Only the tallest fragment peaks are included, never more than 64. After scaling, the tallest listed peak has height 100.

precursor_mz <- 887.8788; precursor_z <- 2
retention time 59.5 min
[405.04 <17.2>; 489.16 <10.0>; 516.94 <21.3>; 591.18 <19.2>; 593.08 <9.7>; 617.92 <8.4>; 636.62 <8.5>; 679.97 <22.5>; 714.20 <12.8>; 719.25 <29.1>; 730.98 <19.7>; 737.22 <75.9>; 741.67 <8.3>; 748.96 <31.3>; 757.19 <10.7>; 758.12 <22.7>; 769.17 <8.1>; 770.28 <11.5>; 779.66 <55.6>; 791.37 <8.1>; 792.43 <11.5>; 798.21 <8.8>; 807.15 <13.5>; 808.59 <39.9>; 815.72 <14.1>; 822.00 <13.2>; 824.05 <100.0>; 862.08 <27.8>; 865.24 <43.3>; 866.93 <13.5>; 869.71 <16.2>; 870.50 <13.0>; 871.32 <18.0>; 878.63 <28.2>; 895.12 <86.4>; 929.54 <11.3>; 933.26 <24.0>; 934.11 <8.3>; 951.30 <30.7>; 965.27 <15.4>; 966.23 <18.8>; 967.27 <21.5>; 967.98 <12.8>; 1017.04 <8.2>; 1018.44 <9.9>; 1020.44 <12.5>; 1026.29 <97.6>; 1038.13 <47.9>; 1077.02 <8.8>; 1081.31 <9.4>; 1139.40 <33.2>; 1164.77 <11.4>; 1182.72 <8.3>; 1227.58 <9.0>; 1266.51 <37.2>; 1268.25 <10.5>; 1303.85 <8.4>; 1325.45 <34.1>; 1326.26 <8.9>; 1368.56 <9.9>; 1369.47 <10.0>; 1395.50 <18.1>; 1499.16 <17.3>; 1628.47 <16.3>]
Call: SAGAYGEIMASGYNC[+125.0477]R
Probability: 99%
Calculated mass: 1773.7451 Da; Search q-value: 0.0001; Precursor neutral mass: 1773.743 Da
Fragment matches:
| m/z | ion |
|---|---|
| 489.16 | b_6-H2O |
| 516.94 | y_3 |
| 617.92 | b_7-H2O |
| 679.97 | y_4 |
| 730.98 | b_8-H2O |
| 737.22 | y_5 |
| 748.96 | b_8 |
| 807.15 | y_6-NH3 |
| 808.59 | y_14^2 |
| 824.05 | y_6 |
| 862.08 | b_9-H2O |
| 878.63 | parent-H2O^2 |
| 895.12 | y_7 |
| 933.26 | b_10-H2O |
| 934.11 | b_10-H2O isotope |
| 951.30 | b_10 |
| 1026.29 | y_8 |
| 1038.13 | b_11 |
| 1139.40 | y_9 |
| 1268.25 | y_10 |
| 1325.45 | y_11 |
| 1326.26 | y_11 isotope |

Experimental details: The enzyme used for digestion was trypsin. Fragmentation was carried out by CID, with Orbitrap Fusion Lumos as the instrument. Expect fragment mass errors of up to 0.5 m/z.